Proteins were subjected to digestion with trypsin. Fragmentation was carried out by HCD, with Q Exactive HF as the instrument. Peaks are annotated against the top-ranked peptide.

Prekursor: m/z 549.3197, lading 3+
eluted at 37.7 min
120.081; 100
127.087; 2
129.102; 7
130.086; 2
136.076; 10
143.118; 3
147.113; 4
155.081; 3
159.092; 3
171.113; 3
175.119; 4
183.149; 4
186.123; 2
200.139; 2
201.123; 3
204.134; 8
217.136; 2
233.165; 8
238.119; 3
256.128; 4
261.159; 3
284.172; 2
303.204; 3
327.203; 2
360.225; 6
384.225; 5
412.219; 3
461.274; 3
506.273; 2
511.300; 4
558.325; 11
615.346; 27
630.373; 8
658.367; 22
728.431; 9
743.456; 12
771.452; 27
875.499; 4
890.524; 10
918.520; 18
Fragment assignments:
- 147.113: y1
- 204.134: y2
- 303.204: y3
- 360.225: y4
- 461.274: y5
- 558.325: y6
- 615.346: y7
- 728.431: y8
- 875.499: y9
- 511.300: b5
- 658.367: b6
- 771.452: b7
- 918.520: b8
- 129.102: y1-H2O
- 130.086: y1-NH3
- 186.123: y2-H2O
- 175.119: b3-H2O²⁺
- 630.373: a6
- 743.456: a7
- 890.524: a8
- 127.087: int. GP-CO
- 143.118: int. IG-CO
- 155.081: int. GP
- 171.113: int. IG
- 233.165: int. FI-CO
- 238.119: int. GPT-H2O
- 256.128: int. GPT
- 261.159: int. FI
- 412.219: int. PTGVG
- 120.081: imm(F)
Assignment: RPIGSFIFLGPTGVGK (leaning) or RPIGSFLFLGPTGVGK (doubtful)
Observed mass: 1644.937 Da